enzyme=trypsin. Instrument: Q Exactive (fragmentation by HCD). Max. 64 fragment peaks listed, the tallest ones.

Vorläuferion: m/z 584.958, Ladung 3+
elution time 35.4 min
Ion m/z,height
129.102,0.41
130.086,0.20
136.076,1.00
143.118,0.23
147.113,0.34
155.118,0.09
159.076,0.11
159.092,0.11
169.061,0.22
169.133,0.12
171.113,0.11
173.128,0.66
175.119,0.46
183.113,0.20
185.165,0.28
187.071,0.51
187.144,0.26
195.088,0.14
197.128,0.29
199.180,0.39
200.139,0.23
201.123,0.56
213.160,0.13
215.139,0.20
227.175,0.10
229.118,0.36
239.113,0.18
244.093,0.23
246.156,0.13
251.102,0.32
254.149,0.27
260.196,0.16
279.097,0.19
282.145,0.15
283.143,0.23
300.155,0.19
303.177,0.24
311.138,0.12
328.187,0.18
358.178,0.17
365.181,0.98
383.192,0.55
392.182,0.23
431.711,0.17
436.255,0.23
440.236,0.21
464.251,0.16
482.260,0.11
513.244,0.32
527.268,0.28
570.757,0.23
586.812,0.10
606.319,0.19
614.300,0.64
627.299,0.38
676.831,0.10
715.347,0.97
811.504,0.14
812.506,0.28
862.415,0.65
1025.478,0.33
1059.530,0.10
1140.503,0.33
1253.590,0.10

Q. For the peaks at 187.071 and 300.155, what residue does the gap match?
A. Observed difference: 113.084. Matching residue: leucine or isoleucine (L/I). Residue mass: 113.084.

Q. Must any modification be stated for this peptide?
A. None.

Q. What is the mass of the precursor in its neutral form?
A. By the relation M = (m/z − 1.00728) × 3, M is 1751.852 Da.

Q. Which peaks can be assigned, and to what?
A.
| m/z | ion |
|---|---|
| 175.119 | y1 |
| 246.156 | y2 |
| 303.177 | y3 |
| 440.236 | y4 |
| 527.268 | y5 |
| 614.300 | y6 |
| 715.347 | y7 |
| 358.178 | y7²⁺ |
| 862.415 | y8 |
| 431.711 | y8²⁺ |
| 1025.478 | y9 |
| 513.244 | y9²⁺ |
| 1140.503 | y10 |
| 570.757 | y10²⁺ |
| 1253.590 | y11 |
| 627.299 | y11²⁺ |
| 676.831 | y12²⁺ |
| 187.071 | b2 |
| 300.155 | b3 |
| 169.061 | b2-H2O |
| 282.145 | b3-H2O |
| 383.192 | b4-H2O |
| 482.260 | b5-H2O |
| 159.076 | a2 |
| 143.118 | internal GL-CO |
| 171.113 | internal GL |
| 173.128 | internal TV-CO |
| 183.113 | internal TV-H2O |
| 185.165 | internal VL-CO |
| 187.144 | internal LT-CO |
| 195.088 | internal HG |
| 197.128 | internal LT-H2O |
| 201.123 | internal TV |
| 213.160 | internal VL |
| 215.139 | internal LT |
| 229.118 | internal LD |
| 251.102 | internal DY-CO |
| 279.097 | internal DY |
| 283.143 | internal YF-CO |
| 311.138 | internal YF |
| 328.187 | internal VLD |
| 392.182 | internal LDY |
| 136.076 | imm. Y |

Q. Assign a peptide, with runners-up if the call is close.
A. EGLTVLDYFTSSHGAR
Probability correct: 0.99

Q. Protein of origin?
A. DNA-directed RNA polymerase subunit beta' (rpoC, H1D1P3, Dialister succinatiphilus), residues 792 to 807 (shared; other genes: 1).

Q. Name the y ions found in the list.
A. y1, y2, y3, y4, y5, y6, y7, y8, y9, y10, y11 and y12.